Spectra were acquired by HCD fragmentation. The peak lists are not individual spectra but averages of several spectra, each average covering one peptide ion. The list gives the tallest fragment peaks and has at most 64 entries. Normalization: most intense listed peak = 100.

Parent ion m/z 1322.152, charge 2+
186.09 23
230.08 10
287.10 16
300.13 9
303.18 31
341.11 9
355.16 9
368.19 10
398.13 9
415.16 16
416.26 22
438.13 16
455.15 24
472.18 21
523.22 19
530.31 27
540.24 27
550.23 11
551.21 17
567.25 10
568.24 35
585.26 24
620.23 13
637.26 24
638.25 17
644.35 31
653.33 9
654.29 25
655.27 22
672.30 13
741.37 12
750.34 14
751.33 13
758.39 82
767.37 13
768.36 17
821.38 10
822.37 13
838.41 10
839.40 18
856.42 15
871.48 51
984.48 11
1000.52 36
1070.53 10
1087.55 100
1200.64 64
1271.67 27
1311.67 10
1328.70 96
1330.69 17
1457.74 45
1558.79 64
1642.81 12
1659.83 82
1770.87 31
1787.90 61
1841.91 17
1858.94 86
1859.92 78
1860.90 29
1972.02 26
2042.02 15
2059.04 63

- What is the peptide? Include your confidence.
  NANDGISLAQTTEGALSEINNNLQR
Estimated confidence: 99%

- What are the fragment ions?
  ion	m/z
y9	1087.55
y12	1328.70
y17	1858.94
y6	758.39
y15	1659.83
y17 M+1	1859.92
y10	1200.64
y14	1558.79
y19	2059.04
y16	1787.90
y7	871.48
y13	1457.74
y8	1000.52
b6-NH3	568.24
y5	644.35
y2	303.18
y16-NH3	1770.87
y17 M+2	1860.90
y4	530.31
y11	1271.67
y18	1972.02
b7-H2O	654.29
b5-NH3	455.15
b6	585.26
b2	186.09
y3	416.26
b7-NH3	655.27
b5	472.18
b9-NH3	839.40
b8-NH3	768.36
y17-NH3	1841.91
b4	415.16
NDG internal	287.10
b9	856.42
y19-NH3	2042.02
b7	672.30
b8-H2O	767.37
y15-NH3	1642.81
y6-NH3	741.37
b10	984.48
b9-H2O	838.41
ND internal	230.08
b6-H2O	567.25
y12-NH3	1311.67
y9-NH3	1070.53
b3	300.13
b4-NH3	398.13

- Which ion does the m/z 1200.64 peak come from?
  mz=1200.64; ion=y10; description=the last 10 residues (LSEINNNLQR), charge 1+

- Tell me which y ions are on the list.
  y2, y3, y4, y5, y6, y7, y8, y9, y10, y11, y12, y13, y14, y15, y16, y17, y18 and y19.

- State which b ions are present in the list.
  b2, b3, b4, b5, b6, b7, b9 and b10.

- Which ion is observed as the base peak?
  The peak at m/z 1087.55 belongs to y9, i.e. the last 9 residues (SEINNNLQR), charge 1+.